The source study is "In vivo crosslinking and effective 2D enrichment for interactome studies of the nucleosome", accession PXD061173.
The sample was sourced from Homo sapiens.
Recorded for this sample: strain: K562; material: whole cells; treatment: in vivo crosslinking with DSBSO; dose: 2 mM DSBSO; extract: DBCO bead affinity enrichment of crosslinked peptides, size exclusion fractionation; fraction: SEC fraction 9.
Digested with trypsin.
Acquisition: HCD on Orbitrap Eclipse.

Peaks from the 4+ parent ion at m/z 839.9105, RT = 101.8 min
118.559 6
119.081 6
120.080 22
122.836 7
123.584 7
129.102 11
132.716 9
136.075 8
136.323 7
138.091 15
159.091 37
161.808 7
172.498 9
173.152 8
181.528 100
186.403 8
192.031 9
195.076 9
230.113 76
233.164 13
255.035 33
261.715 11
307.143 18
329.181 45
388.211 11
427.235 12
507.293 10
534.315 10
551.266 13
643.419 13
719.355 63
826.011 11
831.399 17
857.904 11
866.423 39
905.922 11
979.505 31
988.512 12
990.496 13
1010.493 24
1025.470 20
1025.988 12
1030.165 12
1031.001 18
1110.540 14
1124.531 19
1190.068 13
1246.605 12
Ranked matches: {"TQVPMVVMPHGGPHSSFVTAWMLFPAMLC[Carbamidomethyl]K": "90%"}
Modified residues: carbamidomethylation on C29 | Formula: C153H234N38O37S5 | Monoisotopic mass: 3355.6201 Da | Intensity explained: 44% | Protein match: Acylamino-acid-releasing enzyme (APEH, P13798) | Location: 498-527 | Species: Homo sapiens | Neutral mass: 3355.613 Da | Order not fixed by the main ion series: T1-Q2, P4-A20, P25-A26, M27-L28, C29-K30
Labelled peaks: F immonium 120.080, y1-H2O 129.102, W immonium 159.091, b2 230.113, y2 307.143, b3 329.181, int VPMV 427.235, y4 551.266, y6 719.355, y7 866.423, y8 979.505, b20^2 1031.001, y9 1110.540